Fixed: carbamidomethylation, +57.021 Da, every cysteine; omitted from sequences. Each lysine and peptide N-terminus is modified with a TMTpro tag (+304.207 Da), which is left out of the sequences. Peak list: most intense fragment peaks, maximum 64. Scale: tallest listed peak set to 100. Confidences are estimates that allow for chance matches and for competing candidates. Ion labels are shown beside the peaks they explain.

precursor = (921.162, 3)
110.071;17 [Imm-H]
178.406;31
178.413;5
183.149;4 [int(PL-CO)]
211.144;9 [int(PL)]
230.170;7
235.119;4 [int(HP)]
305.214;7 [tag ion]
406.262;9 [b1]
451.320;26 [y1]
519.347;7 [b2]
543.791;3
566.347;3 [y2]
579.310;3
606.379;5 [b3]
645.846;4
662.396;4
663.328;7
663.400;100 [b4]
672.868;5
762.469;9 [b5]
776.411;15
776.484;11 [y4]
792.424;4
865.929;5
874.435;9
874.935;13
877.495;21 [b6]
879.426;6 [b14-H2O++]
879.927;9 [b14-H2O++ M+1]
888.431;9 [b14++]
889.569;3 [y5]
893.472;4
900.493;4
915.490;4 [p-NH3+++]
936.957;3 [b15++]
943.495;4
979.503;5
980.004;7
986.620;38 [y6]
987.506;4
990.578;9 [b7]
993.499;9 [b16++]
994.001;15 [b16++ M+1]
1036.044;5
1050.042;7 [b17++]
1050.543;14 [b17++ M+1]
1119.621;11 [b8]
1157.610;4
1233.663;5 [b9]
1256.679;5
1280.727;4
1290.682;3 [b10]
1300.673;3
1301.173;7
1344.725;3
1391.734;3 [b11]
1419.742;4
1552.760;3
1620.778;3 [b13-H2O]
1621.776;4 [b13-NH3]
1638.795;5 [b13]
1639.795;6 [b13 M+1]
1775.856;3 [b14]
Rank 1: TLSGVDLENGTCSHPLIPDK
Confidence: very strong
Other contenders: nothing close
Modifications: only the fixed ones | Molecular formula: C107[13C]14H199N27[15N]4O39S | Calculated monoisotopic mass: 2760.4613 Da | Explained intensity: 69% | Cleavages seen: 18 of 19 | Species: Homo sapiens | Precursor neutral mass: 2760.464 Da | Termini: one end was not made by the enzyme | Order not shown by the fragments: C12-S13

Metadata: Taxonomy: Homo sapiens. The sample was digested using trypsin. Fragmentation by HCD; spectra measured on Orbitrap Fusion Lumos.